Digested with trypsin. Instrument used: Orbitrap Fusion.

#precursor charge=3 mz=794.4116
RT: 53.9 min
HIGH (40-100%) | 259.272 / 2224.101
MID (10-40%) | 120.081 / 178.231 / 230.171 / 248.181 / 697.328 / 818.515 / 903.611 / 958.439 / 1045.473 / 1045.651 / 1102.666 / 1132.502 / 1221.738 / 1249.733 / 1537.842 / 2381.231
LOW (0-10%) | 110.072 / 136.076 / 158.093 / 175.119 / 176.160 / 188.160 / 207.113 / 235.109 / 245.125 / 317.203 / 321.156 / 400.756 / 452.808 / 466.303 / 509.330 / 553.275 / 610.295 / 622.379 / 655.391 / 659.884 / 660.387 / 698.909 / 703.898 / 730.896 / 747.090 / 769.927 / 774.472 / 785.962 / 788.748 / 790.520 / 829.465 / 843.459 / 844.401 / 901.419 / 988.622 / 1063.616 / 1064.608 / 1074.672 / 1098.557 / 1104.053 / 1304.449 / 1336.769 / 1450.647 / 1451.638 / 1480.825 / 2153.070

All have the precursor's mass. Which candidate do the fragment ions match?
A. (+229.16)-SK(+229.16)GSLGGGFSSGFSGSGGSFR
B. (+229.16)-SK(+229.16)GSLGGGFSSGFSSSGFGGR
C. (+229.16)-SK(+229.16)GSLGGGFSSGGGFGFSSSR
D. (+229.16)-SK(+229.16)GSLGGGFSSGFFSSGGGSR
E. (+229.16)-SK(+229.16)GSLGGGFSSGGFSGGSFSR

(E)

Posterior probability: 99%
Marked peaks: 175.12: y1+ +R | 553.28: y5+ | 610.30: y6+ +G | 697.33: y7+ +S | 844.40: y8+ +F | 901.42: y9+ +G | 958.44: y10+ +G | 1045.47: y11+ +S | 1132.50: y12+ +S | 1450.65: y16+ | 317.20: b1+ +(+229.16)-S | 818.52: b4+ +K(+229.16)GS | 466.30: b5++ +L | 988.62: b6+ +G | 1045.65: b7+ +G | 1102.67: b8+ +G | 1249.73: b9+ +F | 1336.77: b10+ +S | 1480.83: b12+ +SG | 1537.84: b13+ +G | 158.09: y1-NH3+ | 245.13: y2-NH3+ | 400.76: b4-H2O++ | 659.88: b10-H2O++ | 790.52: a4+ | 1074.67: a8+ | 1221.74: a9+ | 788.75: parent-NH3+++ | 2381.23: parent+ | 120.08: immonium F | 230.17: whole tag